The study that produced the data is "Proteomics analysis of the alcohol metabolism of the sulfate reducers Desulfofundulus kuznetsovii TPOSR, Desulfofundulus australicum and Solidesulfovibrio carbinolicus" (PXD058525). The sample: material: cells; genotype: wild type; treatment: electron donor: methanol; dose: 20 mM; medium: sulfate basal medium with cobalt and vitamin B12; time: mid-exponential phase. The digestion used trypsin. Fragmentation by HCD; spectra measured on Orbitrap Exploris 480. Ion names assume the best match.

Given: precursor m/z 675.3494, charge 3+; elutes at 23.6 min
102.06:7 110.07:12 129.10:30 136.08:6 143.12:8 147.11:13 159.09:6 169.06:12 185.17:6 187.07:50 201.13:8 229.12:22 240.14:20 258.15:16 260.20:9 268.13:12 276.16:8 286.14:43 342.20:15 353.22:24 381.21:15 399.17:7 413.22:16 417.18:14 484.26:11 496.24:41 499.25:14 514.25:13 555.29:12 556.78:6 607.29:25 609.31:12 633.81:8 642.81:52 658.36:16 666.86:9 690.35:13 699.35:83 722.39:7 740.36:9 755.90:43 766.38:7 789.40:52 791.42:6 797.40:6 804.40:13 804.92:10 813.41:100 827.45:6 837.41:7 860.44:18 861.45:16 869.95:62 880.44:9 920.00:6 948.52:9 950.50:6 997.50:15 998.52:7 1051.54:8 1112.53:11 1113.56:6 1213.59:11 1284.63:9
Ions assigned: 147.11 y1 +K | 276.16 y2 +E | 413.22 y3 +H | 484.26 y4 +A | 555.29 y5 +A | 789.40 y7 +PH | 860.44 y8 +A | 997.50 y9 +H | 499.25 y9++ | 1112.53 y10 +D | 607.29 y11++ +T | 642.81 y12++ +A | 699.35 y13++ +L | 755.90 y14++ +I | 813.41 y15++ +D | 869.95 y16++ +I | 187.07 b2 +EG | 286.14 b3 +V | 514.25 b5 +ID | 129.10 y1-H2O | 633.81 y12-H2O++ | 690.35 y13-H2O++ | 804.40 y15-H2O++ | 169.06 b2-H2O | 268.13 b3-H2O | 381.21 b4-H2O | 496.24 b5-H2O | 609.31 b12-H2O++ | 102.06 a1 | 258.15 a3 | 201.13 internal-ID-CO | 229.12 internal-ID | 342.20 internal-IDI | 110.07 immonium H
Leading candidate: EGVIDILATDHAPHAAHEK
Probability: 0.99
Modified residues: none
Molecular formula: C88H138N26O29
Calculated monoisotopic mass: 2023.0123 Da
Precursor error: +6.9 ppm
Source protein: Dihydroorotase (pyrC, A0A4P6HJ11)
Residues: 299-317
Measured neutral mass: 2023.026 Da
Stretches of unproven order: E1-G2, P13-H14